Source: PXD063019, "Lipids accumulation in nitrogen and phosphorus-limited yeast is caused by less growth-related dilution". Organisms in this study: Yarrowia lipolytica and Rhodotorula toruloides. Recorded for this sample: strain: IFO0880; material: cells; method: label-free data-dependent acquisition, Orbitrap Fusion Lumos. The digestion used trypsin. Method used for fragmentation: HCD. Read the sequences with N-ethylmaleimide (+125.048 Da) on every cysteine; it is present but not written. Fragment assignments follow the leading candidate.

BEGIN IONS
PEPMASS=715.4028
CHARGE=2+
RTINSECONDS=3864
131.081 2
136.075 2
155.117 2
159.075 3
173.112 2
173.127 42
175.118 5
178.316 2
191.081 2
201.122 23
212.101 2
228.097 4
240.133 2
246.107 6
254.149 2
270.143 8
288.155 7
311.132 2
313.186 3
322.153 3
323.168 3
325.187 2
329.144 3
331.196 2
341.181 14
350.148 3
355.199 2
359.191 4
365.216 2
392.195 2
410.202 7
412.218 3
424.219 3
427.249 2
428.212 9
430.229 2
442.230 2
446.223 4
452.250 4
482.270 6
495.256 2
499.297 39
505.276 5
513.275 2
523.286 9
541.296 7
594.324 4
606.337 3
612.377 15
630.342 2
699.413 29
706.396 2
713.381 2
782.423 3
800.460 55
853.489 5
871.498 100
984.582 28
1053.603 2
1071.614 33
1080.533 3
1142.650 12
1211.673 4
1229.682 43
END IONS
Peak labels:
- y1+, 175.118
- y4+, 499.297
- y5+, 612.377
- y6+, 699.413
- y7+, 800.460
- y8+, 871.498
- y9+, 984.582
- y10+, 1071.614
- y11+, 1142.650
- y12+, 1229.682
- b2+, 201.122
- b3+, 288.155
- b4+, 359.191
- b5+, 446.223
- b7+, 630.342
- y4-NH3+, 482.270
- y8-H2O+, 853.489
- y8-H2O++, 427.249
- y10-H2O+, 1053.603
- y12-H2O+, 1211.673
- y12-H2O++, 606.337
- b3-H2O+, 270.143
- b4-H2O+, 341.181
- b5-H2O+, 428.212
- b6-H2O+, 541.296
- b8-H2O+, 713.381
- a2+, 173.127
- a4+, 331.196
- precursor-H2O++, 706.396
- int(SA-CO), 131.081
- int(SA), 159.075
- int(PN), 212.101
- int(SAS-H2O), 228.097
- int(SAS), 246.107
- int(LPN), 325.187
- int(SLPN), 412.218
Peptide: TVSASIATSLPNLR
Reliability: 0.99
Chemical formula: C61H108N18O21
Monoisotopic mass: 1428.7936 Da
Backbone bonds with an ion: 10 of 13
Protein's organism: Rhodotorula toruloides
Observed mass: 1428.791 Da
Order taken from the database: T1-V2, P11-L13